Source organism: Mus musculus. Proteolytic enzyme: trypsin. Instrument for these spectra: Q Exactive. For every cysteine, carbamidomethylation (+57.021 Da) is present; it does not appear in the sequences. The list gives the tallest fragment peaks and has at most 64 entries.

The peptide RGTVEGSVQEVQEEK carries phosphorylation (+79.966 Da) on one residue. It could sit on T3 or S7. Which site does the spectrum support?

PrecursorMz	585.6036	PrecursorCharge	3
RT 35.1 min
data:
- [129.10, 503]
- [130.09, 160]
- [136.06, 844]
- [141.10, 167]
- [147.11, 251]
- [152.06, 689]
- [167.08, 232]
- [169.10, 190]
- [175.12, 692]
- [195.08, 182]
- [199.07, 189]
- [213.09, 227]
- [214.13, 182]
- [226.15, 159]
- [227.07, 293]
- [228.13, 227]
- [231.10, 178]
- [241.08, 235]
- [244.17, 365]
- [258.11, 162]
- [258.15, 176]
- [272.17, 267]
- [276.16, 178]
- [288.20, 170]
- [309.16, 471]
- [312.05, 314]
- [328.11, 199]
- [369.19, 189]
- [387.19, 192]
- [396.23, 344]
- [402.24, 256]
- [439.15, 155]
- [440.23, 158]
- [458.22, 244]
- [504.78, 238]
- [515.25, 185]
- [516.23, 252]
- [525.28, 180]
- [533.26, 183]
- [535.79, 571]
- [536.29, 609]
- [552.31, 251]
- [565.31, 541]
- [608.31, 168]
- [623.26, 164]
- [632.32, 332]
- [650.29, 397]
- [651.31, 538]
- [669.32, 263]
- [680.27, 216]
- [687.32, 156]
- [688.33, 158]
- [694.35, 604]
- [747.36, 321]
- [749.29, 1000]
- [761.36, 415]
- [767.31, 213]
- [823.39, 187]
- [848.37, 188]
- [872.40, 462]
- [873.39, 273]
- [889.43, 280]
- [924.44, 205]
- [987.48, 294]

With the modification at T3, the peptide reads RGT(+79.97)VEGSVQEVQEEK. The modification must be on T3, not on S7, to fit b5 at 623.26 and b6 at 680.27.

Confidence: 0.99
Annotated peaks: 129.10 -> y1-H2O | 130.09 -> y1-NH3 | 147.11 -> y1 | 214.13 -> b2 | 258.15 -> y2-H2O | 276.16 -> y2 | 387.19 -> y3-H2O | 396.23 -> b4-H3PO4 | 515.25 -> y4-H2O | 516.23 -> y4-NH3 | 525.28 -> b5-H3PO4 | 533.26 -> y4 | 623.26 -> b5 | 632.32 -> y5 | 669.32 -> b7-H3PO4 | 680.27 -> b6 | 749.29 -> b7-H2O | 761.36 -> y6 | 767.31 -> b7 | 848.37 -> b8-H2O | 872.40 -> y7-NH3 | 889.43 -> y7